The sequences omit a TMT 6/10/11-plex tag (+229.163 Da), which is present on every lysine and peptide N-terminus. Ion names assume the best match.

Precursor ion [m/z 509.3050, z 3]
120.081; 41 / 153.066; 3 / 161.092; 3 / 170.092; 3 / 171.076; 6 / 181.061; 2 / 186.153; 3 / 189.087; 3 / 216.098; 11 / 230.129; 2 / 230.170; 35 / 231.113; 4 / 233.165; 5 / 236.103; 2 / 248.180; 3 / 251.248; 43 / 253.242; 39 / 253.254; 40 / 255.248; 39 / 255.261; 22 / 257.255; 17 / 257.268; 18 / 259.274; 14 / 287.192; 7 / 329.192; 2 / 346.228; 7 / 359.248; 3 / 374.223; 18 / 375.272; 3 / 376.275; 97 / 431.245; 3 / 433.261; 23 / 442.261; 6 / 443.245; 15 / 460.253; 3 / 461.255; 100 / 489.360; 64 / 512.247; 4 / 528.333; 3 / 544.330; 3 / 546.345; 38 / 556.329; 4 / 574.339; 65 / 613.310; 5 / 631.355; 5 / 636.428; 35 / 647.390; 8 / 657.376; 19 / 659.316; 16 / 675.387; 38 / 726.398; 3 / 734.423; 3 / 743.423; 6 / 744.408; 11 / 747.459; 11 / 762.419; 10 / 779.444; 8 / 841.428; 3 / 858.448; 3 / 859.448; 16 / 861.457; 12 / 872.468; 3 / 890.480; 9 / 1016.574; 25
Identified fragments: y1 +K 376.275, y2 +I 489.360, y3 +F 636.428, b1 +G 287.192, b2 +S 374.223, b3 +S 461.255, b4 +I 574.339, b5 +T 675.387, b6 +S 762.419, b7 +Q 890.480, y1-NH3 359.248, y4-NH3 747.459, b3-H2O 443.245, b4-H2O 556.329, b5-H2O 657.376, b6-H2O 744.408, b7-H2O 872.468, a2 346.228, a3 433.261, a4 546.345, a5 647.390, a6 734.423, int(TS-CO) 161.092, int(TS-H2O) 171.076, int(TS) 189.087, int(SQ) 216.098, F immonium 120.081, tag ion 230.170
Likeliest peptide: GSSITSQFIK
Probability correct: 0.99
Other candidates: n/a
Modifications: only the fixed ones | Formula: C63[13C]8H118N14[15N]2O20 | Share of listed intensity explained: 64% | Bonds covered: 9 of 9 | Source protein: ATP synthase subunit O, mitochondrial (KIW84_055786, A0A9D5AKD5) | Protein positions: 97-106 | Organism: Pisum sativum | Precursor neutral mass: 1524.893 Da | Order taken from the database: none

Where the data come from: Sample species: Lathyrus oleraceus subsp. oleraceus. Sample details: material: seed protein isolate. Proteins were cut into peptides with trypsin. Instrument used: Q Exactive.